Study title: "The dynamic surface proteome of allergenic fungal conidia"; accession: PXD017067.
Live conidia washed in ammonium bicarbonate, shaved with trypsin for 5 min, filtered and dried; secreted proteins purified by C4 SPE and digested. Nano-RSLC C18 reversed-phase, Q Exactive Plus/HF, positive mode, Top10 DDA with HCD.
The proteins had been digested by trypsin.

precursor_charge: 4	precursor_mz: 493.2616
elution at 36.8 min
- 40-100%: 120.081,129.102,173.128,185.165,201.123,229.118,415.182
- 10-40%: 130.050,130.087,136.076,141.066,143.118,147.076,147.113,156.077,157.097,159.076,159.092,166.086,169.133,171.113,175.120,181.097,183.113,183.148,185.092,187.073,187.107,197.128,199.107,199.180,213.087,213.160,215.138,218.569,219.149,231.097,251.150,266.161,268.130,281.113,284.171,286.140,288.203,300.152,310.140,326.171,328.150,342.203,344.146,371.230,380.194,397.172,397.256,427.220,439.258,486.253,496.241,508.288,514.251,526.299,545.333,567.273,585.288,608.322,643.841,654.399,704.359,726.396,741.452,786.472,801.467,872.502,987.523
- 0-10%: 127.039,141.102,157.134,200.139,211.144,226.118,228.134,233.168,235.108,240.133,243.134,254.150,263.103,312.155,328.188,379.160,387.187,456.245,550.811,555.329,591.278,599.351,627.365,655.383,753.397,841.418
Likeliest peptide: SPTEVAVADLDAFKEIHK [99%]
Formula: C88H140N22O29
Theoretical neutral mass: 1969.0157 Da
Mass error: +0.8 ppm
Bond coverage: 16 of 17
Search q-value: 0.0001
Precursor neutral mass: 1969.017 Da
Residues the ladder does not order: S1-P2
Marked peaks: 120.081: imm. F | 129.102: y1-18 | 130.087: y1-17 | 147.113: y1 | 157.097: a2 | 185.092: b2 | 266.161: y2-18 | 268.130: b3-18 | 284.171: y2 | 286.140: b3 | 310.140: internal-PTE-18 | 328.150: internal-PTE | 344.146: internal-DLD | 371.230: internal-KEI | 380.194: internal-EIH | 387.187: a4 | 397.172: b4-18 | 397.256: y3 | 415.182: b4 | 427.220: internal-PTEV | 486.253: a5 | 496.241: b5-18 | 508.288: y4-18 | 514.251: b5 | 526.299: y4 | 550.811: y9^2+ | 567.273: b6-18 | 585.288: b6 | 608.322: y10^2+ | 643.841: y11^2+ | 654.399: y5 | 801.467: y6 | 872.502: y7 | 987.523: y8